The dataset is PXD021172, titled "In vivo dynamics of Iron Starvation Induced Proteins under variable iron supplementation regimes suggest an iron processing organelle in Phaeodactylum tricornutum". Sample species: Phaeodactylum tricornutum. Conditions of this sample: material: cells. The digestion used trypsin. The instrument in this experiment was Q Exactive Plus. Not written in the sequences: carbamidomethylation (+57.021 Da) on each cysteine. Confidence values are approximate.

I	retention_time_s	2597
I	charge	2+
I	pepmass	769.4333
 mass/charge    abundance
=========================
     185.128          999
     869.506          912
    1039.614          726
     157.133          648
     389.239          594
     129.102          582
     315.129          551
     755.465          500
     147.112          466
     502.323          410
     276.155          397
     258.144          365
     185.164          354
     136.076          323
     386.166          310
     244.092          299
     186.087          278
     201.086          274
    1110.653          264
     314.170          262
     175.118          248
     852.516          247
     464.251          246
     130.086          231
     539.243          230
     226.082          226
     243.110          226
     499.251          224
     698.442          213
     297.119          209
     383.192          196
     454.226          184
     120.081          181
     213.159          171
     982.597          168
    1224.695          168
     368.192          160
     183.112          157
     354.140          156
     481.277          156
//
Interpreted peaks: y1 +K = 147.112, y2 +E = 276.155, y3 +I = 389.239, y4 +I = 502.323, y6 +PV = 698.442, y7 +G = 755.465, y8 +N = 869.506, y9 +I = 982.597, y10 +G = 1039.614, y11 +A = 1110.653, y12 +N = 1224.695, b2 +IA = 185.128, b3 +E = 314.170, b5 +NA = 499.251, y1-H2O = 129.102, y1-NH3 = 130.086, y2-H2O = 258.144, b6-NH3 = 539.243, a2 = 157.133, internal-VI-CO = 185.164, internal-NA = 186.087, internal-AE = 201.086, internal-VI = 213.159, internal-EN-H2O = 226.082, internal-NAG = 243.110, internal-EN = 244.092, internal-AEN-H2O = 297.119, internal-AEN = 315.129, internal-NGPV = 368.192, internal-AENA = 386.166
Interpretation: IAENAGINGPVIIEK (very high)
Modified residues: none
Molecular formula: C68H116N18O22
Monoisotopic mass: 1536.8512 Da
Precursor mass error: +0.6 ppm
Bonds covered: 12 of 14
From protein: Chaperonin GroEL, chloroplastic (groEL, A0T0H6)
Residues: 456-470
Taxon: Phaeodactylum tricornutum
Neutral mass: 1536.852 Da